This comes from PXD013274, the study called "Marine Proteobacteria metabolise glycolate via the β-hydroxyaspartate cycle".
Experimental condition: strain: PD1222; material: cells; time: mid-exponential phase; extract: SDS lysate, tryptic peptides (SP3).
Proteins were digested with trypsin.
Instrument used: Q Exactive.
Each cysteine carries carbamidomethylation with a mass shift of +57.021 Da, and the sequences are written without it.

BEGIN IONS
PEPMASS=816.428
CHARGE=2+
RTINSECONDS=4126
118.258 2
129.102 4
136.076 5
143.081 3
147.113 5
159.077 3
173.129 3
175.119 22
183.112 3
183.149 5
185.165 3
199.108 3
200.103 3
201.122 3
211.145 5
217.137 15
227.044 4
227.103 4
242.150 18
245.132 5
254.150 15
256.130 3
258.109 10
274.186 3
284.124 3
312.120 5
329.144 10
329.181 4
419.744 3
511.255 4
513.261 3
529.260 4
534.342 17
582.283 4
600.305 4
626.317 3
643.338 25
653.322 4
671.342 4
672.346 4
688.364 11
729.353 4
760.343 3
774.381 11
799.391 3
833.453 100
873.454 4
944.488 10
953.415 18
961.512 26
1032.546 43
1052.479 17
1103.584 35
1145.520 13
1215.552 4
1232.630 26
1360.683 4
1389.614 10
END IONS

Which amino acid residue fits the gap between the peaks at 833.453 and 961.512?
Delta = 128.059; match: glutamine (Q) (residue mass 128.059).

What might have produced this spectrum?
* ASLQEAAQPSDFIVR, probability 90%

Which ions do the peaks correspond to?
143.081 is internal-AA; 159.077 is b2; 173.129 is internal-SL-CO; 175.119 is y1; 183.112 is internal-SL-H2O; 200.103 is internal-AQ; 201.122 is internal-SL; 242.150 is internal-LQ; 254.150 is b3-H2O; 258.109 is internal-QE; 274.186 is y2; 329.144 is internal-QEA; 329.181 is internal-SLQ; 511.255 is b5-H2O; 529.260 is b5; 534.342 is y4; 582.283 is b6-H2O; 600.305 is b6; 643.338 is a7; 653.322 is b7-H2O; 671.342 is b7; 799.391 is b8; 833.453 is y7; 944.488 is y8-NH3; 961.512 is y8; 1032.546 is y9; 1103.584 is y10; 1232.630 is y11; 1360.683 is y12
Likely co-fragmented peptide: MISSYVGENAEFMR [z=2] - 245.132 is b2; 953.415 is y8; 1052.479 is b10; 1215.552 is y10; 1389.614 is y12